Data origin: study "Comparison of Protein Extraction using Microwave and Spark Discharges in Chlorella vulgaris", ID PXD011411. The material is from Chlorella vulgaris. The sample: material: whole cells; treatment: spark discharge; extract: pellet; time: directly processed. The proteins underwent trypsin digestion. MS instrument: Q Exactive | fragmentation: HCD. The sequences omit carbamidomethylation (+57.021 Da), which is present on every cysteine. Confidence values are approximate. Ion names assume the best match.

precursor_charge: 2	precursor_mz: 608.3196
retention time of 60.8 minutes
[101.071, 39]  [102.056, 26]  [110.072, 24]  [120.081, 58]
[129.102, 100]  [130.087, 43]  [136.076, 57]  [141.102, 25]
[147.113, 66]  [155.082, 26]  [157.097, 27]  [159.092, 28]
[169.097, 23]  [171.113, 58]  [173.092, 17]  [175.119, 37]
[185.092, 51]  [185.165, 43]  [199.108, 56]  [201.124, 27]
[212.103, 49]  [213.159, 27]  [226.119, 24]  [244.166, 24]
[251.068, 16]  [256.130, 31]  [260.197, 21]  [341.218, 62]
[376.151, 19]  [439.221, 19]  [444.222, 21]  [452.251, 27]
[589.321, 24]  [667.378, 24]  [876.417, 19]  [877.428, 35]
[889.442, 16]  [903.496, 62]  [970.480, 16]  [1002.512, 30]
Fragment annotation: 147.113 [y1], 903.496 [y9], 452.251 [y9²⁺], 199.108 [b2], 129.102 [y1-H2O], 130.087 [y1-NH3], 171.113 [a2], 226.119 [int(PGA)], 444.222 [int(PGAAF)], 102.056 [imm. E], 120.081 [imm. F]
Proposed sequence: TPNPGAAFIAEK (90%)
Calculated mass: 1214.6295 Da | Mass error: -4.0 ppm | Backbone bonds with an ion: 3 of 11 | Source protein: Uncharacterized protein (D9Q98_008815, A0A9D4YU37) | Order not fixed by the main ion series: T1-P2, P4-E11